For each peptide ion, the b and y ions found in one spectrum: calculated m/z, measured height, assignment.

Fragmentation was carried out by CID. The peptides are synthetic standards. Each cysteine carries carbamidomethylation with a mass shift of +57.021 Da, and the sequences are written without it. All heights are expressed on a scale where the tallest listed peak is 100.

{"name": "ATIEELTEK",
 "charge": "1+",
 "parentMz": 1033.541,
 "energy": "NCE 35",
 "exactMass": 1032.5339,
 "data": [[377.2031,68,"y3"],[415.2187,15,"b4"],[490.2871,98,"y4"],[544.2613,43,"b5"],[619.3297,100,"y5"],[657.3454,35,"b6"],[748.3723,56,"y6"],[758.3931,35,"b7"],[861.4564,51,"y7"],[887.4357,33,"b8"],[962.5041,7,"y8"]]}

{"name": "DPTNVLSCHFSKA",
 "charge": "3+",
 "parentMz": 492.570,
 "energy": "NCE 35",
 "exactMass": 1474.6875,
 "data": [[213.0870,19,"b2"],[218.1499,3,"y2"],[295.1583,3,"y5^2+"],[305.1819,3,"y3"],[314.1347,10,"b3"],[375.1736,9,"y6^2+"],[418.6896,55,"y7^2+"],[428.1776,13,"b4"],[452.2504,5,"y4"],[475.2317,100,"y8^2+"],[512.7295,2,"b9^2+"],[524.7659,24,"y9^2+"],[527.2460,16,"b5"],[581.7873,30,"y10^2+"],[586.2637,2,"b10^2+"],[589.3093,5,"y5"],[629.7797,8,"b11^2+"],[632.3112,38,"y11^2+"],[640.3301,10,"b6"],[680.8375,6,"y12^2+"],[693.8271,10,"b12^2+"],[727.3621,2,"b7"],[749.3399,3,"y6"],[836.3719,5,"y7"],[949.4560,3,"y8"]]}

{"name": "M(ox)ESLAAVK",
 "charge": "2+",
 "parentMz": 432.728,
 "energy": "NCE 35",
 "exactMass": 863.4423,
 "data": [[147.1128,12,"y1"],[246.1812,29,"y2"],[277.0853,33,"b2"],[294.6894,2,"y6^2+"],[317.2183,28,"y3"],[359.2107,23,"y7^2+"],[364.1173,12,"b3"],[388.2554,24,"y4"],[477.2014,2,"b4"],[501.3395,22,"y5"],[548.2385,10,"b5"],[588.3715,100,"y6"],[619.2756,5,"b6"],[717.4141,11,"y7"],[718.3440,14,"b7"]]}

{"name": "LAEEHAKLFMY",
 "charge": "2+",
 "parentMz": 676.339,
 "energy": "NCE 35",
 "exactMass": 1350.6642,
 "data": [[313.1216,17,"y2"],[314.1711,4,"b3"],[443.2137,3,"b4"],[446.7480,3,"b8^2+"],[455.2362,8,"y7^2+"],[460.1901,5,"y3"],[519.7575,19,"y8^2+"],[573.2741,3,"y4"],[580.2725,15,"b5"],[584.2788,14,"y9^2+"],[585.8024,100,"b10^2+"],[619.7974,10,"y10^2+"],[651.3097,19,"b6"],[701.3691,12,"y5"],[772.4062,16,"y6"],[779.4046,14,"b7"],[892.4887,18,"b8"],[909.4651,17,"y7"],[1038.5077,5,"y8"],[1039.5571,37,"b9"],[1167.5503,3,"y9"],[1170.5975,7,"b10"]]}

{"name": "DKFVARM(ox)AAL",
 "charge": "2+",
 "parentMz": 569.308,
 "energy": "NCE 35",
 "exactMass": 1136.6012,
 "data": [[203.1390,1,"y2"],[244.1292,10,"b2"],[374.2127,4,"y7^2+"],[391.1976,20,"b3"],[421.2115,2,"y4"],[432.7234,3,"b7^2+"],[447.7469,1,"y8^2+"],[468.2420,17,"b8^2+"],[490.2660,36,"b4"],[503.7606,100,"b9^2+"],[511.7944,39,"y9^2+"],[561.3031,9,"b5"],[577.3126,6,"y5"],[648.3497,35,"y6"],[717.4042,6,"b6"],[747.4182,45,"y7"],[864.4396,2,"b7"],[894.4866,58,"y8"],[935.4767,4,"b8"],[1006.5139,2,"b9"]]}

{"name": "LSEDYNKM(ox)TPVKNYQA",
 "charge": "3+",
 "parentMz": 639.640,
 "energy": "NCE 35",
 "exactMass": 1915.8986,
 "data": [[201.1234,5,"b2"],[410.2216,18,"y7^2+"],[445.1929,3,"b4"],[460.7455,3,"y8^2+"],[499.2184,7,"b8^2+"],[534.2631,3,"y9^2+"],[549.7422,37,"b9^2+"],[598.2686,35,"b10^2+"],[608.2562,7,"b5"],[623.3148,5,"y5"],[647.8029,3,"b11^2+"],[655.3321,2,"y11^2+"],[711.8503,3,"b12^2+"],[722.3832,5,"y6"],[736.8638,3,"y12^2+"],[768.8718,12,"b13^2+"],[794.3772,7,"y13^2+"],[819.4359,27,"y7"],[850.3941,100,"b7"],[858.8985,63,"y14^2+"],[902.4146,7,"y15^2+"],[914.4327,88,"b15^2+"],[920.4836,3,"y8"],[997.4295,2,"b8"],[1098.4772,12,"b9"]]}